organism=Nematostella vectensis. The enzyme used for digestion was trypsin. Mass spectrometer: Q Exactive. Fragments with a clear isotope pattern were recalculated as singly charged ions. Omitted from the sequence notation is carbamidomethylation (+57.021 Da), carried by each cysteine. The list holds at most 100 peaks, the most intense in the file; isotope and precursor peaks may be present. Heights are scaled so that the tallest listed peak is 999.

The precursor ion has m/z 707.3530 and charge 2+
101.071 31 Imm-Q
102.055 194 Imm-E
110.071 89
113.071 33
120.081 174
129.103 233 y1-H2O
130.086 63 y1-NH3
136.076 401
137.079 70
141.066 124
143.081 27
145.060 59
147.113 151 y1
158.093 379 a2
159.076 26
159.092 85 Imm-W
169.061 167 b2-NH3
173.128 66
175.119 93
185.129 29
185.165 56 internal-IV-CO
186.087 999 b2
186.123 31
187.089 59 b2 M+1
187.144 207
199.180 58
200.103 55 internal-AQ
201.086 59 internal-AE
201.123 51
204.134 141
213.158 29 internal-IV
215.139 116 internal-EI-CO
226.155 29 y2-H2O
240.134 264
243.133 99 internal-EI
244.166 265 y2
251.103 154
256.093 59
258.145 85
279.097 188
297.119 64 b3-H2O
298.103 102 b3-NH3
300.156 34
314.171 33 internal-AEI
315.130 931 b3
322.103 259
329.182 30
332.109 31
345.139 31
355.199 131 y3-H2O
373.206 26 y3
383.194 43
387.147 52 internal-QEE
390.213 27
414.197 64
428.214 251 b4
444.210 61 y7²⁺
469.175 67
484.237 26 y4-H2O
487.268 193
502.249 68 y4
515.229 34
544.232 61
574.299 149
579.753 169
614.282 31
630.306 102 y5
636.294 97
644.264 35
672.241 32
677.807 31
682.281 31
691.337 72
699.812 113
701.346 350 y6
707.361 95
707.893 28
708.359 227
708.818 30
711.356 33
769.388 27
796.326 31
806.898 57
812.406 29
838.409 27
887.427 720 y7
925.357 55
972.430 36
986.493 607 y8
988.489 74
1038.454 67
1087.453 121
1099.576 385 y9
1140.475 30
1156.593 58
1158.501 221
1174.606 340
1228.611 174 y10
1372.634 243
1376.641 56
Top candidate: NAEIVWAQEEPK
Posterior probability: 0.99
Runners-up: -
Mods: none | Chemical formula: C63H96N16O21 | Monoisotopic mass: 1412.6936 Da | Explained intensity: 55% | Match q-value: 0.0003 | Taxon: Nematostella vectensis | Precursor neutral mass: 1412.691 Da | Residues the ladder does not order: N1-A2